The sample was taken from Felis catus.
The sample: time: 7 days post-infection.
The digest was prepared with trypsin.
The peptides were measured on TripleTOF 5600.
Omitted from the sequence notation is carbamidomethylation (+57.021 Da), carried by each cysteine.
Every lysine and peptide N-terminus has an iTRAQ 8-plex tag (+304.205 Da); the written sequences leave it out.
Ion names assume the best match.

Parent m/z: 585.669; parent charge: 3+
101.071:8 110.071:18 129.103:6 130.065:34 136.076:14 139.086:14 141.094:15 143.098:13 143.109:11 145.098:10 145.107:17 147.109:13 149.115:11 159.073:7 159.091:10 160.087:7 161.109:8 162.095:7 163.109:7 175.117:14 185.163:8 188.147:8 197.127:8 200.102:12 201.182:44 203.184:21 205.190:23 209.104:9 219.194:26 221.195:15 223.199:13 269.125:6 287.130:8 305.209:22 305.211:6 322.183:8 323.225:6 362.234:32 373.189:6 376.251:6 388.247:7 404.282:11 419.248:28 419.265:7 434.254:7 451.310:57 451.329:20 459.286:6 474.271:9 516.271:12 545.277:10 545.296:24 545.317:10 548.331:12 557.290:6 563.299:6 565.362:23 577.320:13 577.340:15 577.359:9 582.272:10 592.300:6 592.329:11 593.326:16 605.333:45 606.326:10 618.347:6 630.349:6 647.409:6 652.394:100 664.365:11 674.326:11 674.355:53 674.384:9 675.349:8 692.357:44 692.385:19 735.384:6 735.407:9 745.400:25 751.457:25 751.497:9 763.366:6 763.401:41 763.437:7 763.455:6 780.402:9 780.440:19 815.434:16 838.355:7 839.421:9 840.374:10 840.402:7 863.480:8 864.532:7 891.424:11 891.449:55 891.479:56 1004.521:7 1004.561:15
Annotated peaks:
y1 +K 451.310
y2 +N 565.362
y3 +S 652.394
y4 +V 751.457
y5 +L 864.532
b1 +G 362.234
b2 +G 419.248
b3 +W 605.333
b4 +S 692.357
b5 +A 763.401
b6 +Q 891.449
b7 +L 1004.561
y2-NH3 548.331
b4-H2O 674.355
b5-H2O 745.400
a3 577.340
a4 664.365
a5 735.407
Imm-Q 101.071
Imm-W 159.091
whole tag 305.211
Possible identities: {"GGWSAQLVSNK": "99%"}
Formula: C64[13C]14H127N21[15N]2O22
Calculated mass: 1753.9936 Da
Share of listed intensity explained: 40%
Bonds covered: 10 of 10
Source protein: Transglutaminase-like domain-containing protein (TGM3, A0ABI7YQW0)
Taxon: Felis catus